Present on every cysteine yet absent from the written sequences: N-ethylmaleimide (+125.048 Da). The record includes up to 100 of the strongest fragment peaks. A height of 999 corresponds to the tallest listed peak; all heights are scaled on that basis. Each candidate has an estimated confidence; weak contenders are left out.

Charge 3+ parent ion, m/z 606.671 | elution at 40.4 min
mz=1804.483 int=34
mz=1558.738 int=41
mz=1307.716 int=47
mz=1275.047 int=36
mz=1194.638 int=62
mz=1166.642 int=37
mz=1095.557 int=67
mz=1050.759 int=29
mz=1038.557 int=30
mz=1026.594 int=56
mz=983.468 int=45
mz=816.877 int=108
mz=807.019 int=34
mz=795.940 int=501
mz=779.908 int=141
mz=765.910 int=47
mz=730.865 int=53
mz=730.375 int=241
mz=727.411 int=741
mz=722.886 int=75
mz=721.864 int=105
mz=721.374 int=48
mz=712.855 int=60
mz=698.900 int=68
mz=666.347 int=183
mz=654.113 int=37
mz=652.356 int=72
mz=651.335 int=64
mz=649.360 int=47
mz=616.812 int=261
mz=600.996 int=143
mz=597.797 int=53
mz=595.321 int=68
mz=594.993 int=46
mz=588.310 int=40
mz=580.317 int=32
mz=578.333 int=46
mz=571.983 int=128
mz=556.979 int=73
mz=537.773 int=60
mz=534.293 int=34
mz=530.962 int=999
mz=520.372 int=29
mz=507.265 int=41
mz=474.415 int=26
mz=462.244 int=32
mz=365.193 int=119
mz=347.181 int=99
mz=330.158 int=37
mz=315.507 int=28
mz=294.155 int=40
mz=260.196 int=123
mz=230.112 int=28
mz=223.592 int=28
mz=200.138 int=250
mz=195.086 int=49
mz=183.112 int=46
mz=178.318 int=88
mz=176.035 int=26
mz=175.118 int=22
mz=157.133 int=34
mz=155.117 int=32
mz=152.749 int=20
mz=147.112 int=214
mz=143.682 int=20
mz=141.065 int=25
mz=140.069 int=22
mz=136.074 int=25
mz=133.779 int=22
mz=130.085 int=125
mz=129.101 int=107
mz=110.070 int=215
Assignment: NLHGVDRPANLNTGVIK
Reliability: 99%
Theoretical neutral mass: 1816.9908 Da
Cleavages seen: 10 of 16
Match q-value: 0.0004
Neutral mass: 1816.991 Da
Assigned peaks: 147.112: y1, 260.196: y2, 1026.594: y10, 649.360: y12(2+), 698.900: y13(2+), 727.411: y14(2+), 795.940: y15(2+), 530.962: y15(3+), 365.193: b3, 537.773: b10(2+), 651.335: b12(2+), 730.375: b14(2+), 779.908: b15(2+), 129.101: y1-18, 130.085: y1-17, 347.181: b3-18, 721.374: b14-18(2+), 721.864: b14-17(2+), 200.138: a2, 600.996: precursor-17(3+), 195.086: internal HG, 294.155: internal HGV, 110.070: imm. H

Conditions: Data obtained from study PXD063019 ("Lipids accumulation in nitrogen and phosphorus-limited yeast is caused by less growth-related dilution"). Species in the dataset: Yarrowia lipolytica and Rhodotorula toruloides. Conditions of this sample: strain: IFO0880; material: cells; method: label-free data-dependent acquisition, Orbitrap Fusion Lumos. Peptides were produced with trypsin as the protease. Fragmentation used: HCD.